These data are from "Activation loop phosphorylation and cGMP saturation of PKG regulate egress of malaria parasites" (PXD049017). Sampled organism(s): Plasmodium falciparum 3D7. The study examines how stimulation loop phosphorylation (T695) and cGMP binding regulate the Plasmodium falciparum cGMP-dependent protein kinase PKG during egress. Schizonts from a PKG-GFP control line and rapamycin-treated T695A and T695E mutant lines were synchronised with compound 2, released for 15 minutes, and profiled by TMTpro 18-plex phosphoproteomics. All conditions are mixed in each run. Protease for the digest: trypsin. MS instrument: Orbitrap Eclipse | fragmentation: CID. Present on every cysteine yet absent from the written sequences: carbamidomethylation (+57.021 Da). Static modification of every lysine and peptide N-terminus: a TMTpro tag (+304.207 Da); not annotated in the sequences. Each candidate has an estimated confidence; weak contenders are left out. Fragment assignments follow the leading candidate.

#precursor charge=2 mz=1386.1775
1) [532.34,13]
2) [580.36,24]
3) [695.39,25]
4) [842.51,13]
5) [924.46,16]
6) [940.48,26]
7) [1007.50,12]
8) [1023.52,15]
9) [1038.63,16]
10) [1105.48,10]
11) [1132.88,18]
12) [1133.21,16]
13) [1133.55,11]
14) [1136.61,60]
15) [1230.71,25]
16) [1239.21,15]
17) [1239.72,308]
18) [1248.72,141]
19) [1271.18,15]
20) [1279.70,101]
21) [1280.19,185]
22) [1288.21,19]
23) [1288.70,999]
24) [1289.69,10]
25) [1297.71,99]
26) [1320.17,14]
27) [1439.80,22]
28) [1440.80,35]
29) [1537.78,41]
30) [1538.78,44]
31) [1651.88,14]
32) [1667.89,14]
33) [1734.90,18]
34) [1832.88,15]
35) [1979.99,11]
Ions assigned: 580.36 -> y_2 +EK, 695.39 -> y_3 +D, 924.46 -> y_5 +ND, 1105.48 -> y_6 +T(ph), 1537.78 -> y_7 +K, 532.34 -> b_2 +NI, 940.48 -> b_5 +S(ph)QI, 1007.50 -> y_6-H3PO4, 1439.80 -> y_7-H3PO4, 842.51 -> b_5-H3PO4, 1023.52 -> b_6-H3PO4, 1136.61 -> b_7-H3PO4, 1440.80 -> y_7-H3PO4 13C, 1538.78 -> y_7 13C
Ranked matches:
#1 NIS(ph)QIT(ph)IKT(ph)NDDEK: 90%
Modified residues: phosphorylation on S3, phosphorylation on T6 and phosphorylation on T9
Calculated mass: 2770.3414 Da
Explained intensity: 15%
Bonds covered: 7 of 13
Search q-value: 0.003
From protein: CCAAT-box DNA binding protein subunit B (PF3D7_0618000, C6KT20)
Precursor neutral mass: 2770.340 Da